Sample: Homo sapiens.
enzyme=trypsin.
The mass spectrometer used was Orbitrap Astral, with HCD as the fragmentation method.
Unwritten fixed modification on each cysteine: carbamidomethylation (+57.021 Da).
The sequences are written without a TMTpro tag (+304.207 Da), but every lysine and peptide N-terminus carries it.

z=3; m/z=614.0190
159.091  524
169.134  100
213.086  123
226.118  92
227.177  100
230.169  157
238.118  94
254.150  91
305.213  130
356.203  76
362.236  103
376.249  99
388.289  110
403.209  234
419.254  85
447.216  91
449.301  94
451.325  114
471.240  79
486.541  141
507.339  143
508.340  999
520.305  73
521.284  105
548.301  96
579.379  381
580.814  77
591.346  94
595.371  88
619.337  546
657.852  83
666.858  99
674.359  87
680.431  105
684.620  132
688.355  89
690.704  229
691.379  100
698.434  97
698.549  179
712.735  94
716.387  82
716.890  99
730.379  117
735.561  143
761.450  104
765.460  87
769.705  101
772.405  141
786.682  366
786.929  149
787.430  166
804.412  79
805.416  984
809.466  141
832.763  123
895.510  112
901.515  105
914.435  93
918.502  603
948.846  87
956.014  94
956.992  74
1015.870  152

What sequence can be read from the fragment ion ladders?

The neutral mass of the precursor (m/z 614.0190, 3+) is 1839.035 Da.

Start at 19.018 (water plus a proton) and follow the y series from the C-terminus:
y1 451.325: +432.307 = K(+304.21)
y2 508.340: +57.015 = G
y3 579.379: +71.039 = A
y4 680.431: +101.052 = T
y5 809.466: +129.035 = E
MH+ minus the last y ion: 1030.58 = a gap of unknown composition

b ladder, starting at 1.007 for a proton, read from the N-terminus:
b1 419.254: +418.247 = N with the terminal +304.21
b2 548.301: +129.047 = E
b3 619.337: +71.036 = A
b4 805.416: +186.079 = W
b5 918.502: +113.086 = L/I

Joining the ladders at b 918.502 and y 809.466: 113.08 = L/I

The peptide NEAWILETAGK is the match, with a theoretical mass of 1839.039 Da. These steps cannot tell L from I.

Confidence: 99%
Annotated peaks:
508.340	y2
805.416	b4
918.502	b5
619.337	b3
159.091	immonium W
579.379	y3
809.466	y5
305.213	cleaved tag
451.325	y1
680.431	y4
227.177	int IL
548.301	b2
591.346	a3
419.254	b1
520.305	a2